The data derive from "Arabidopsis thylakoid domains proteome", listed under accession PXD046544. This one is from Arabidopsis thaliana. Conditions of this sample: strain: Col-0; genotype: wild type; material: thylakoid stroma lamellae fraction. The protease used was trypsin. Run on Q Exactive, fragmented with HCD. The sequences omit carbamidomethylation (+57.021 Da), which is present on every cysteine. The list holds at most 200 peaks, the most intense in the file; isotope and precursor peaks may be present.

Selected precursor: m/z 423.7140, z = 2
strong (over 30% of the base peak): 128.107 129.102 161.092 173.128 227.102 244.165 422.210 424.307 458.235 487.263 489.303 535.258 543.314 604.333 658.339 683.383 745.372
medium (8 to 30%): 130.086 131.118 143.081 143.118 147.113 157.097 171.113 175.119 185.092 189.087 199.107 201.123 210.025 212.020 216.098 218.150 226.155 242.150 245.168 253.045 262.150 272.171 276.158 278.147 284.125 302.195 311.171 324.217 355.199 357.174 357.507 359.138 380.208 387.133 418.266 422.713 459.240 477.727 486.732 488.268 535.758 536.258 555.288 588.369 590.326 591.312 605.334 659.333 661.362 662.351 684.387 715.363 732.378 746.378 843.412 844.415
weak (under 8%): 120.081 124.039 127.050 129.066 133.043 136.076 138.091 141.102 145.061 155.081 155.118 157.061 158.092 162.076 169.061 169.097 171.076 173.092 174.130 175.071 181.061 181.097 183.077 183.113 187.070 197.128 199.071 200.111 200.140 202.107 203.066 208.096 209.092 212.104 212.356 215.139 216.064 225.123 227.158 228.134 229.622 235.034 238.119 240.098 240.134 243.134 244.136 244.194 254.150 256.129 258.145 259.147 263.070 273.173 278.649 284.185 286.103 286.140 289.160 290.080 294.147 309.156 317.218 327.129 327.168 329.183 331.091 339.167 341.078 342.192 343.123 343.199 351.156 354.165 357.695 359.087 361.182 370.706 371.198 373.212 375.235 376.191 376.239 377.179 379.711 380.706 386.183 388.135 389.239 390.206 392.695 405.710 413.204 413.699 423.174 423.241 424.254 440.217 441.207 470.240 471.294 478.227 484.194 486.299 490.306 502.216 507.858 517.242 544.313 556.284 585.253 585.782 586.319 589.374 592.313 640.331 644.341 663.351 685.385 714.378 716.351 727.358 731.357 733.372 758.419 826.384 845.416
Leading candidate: TSDGLEPK
Probability: 99%
PTMs: none
Calculated mass: 845.4131 Da
Mass error: +0.5 ppm
Matched intensity: 22%
Source protein: Protein RESISTANCE TO PHYTOPHTHORA 1, chloroplastic (RPH1, Q9ZU82)
Location: 34-41
Organism: Arabidopsis thaliana
Measured neutral mass: 845.413 Da
Cleavage: one end was not made by the enzyme
Peak annotations:
y1	147.113
y2	244.165
y3	373.212
y5	543.314
y6	658.339
y7	745.372
b2	189.087
y1-H2O	129.102
y1-NH3	130.086
y2-H2O	226.155
y3-H2O	355.199
y6-H2O	640.331
y7-H2O	727.358
b2-H2O	171.076
b3-H2O	286.103
b4-H2O	343.123
b6-H2O	585.253
a2	161.092
int. DGL	286.140
y2-H2O isotope	227.158
y2 isotope	245.168
y5 isotope	544.313
y7 isotope	746.378